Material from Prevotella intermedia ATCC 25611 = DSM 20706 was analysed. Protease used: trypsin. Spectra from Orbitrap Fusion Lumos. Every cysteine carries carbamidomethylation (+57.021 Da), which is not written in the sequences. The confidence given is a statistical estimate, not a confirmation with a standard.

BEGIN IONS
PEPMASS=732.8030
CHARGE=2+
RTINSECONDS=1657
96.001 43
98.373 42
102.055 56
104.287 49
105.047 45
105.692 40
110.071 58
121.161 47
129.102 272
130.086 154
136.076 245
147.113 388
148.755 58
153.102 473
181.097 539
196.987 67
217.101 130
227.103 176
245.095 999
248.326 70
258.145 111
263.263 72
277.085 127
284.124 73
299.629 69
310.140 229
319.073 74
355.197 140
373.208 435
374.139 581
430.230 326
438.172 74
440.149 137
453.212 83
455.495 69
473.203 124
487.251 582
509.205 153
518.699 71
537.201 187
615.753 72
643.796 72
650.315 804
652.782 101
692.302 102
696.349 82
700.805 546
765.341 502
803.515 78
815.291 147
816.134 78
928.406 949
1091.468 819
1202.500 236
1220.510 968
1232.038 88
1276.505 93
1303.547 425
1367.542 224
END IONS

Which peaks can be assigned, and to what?
y1 +K: 147.113
y3 +PE: 373.208
y4 +G: 430.230
y5 +G: 487.251
y6 +Y: 650.315
y7 +D: 765.341
y8 +Y: 928.406
y9 +Y: 1091.468
y10 +E: 1220.510
y11 +M(ox): 1367.542
b2 +PM(ox): 245.095
b3 +E: 374.139
b4 +Y: 537.201
b6 +YD: 815.291
y1-H2O: 129.102
y1-NH3: 130.086
y2-H2O: 258.145
y3-H2O: 355.197
y10-H2O: 1202.500
y11-CH4SO: 1303.547
b2-CH4SO: 181.097
b3-CH4SO: 310.140
b4-CH4SO: 473.203
a2: 217.101
a4: 509.205
precursor-CH4SO 2+: 700.805
int PE: 227.103
int M(ox)E: 277.085
int GPE: 284.124
int M(ox)EY: 440.149
imm. E: 102.055
imm. Y: 136.076

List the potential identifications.
PM(ox)EYYDYGGPEK (confidence 99%)

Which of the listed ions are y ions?
y1, y3, y4, y5, y6, y7, y8, y9, y10 and y11.

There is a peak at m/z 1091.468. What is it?
The annotation at m/z 1091.468 is y9, which stands for the last 9 residues (YYDYGGPEK), charge 1+.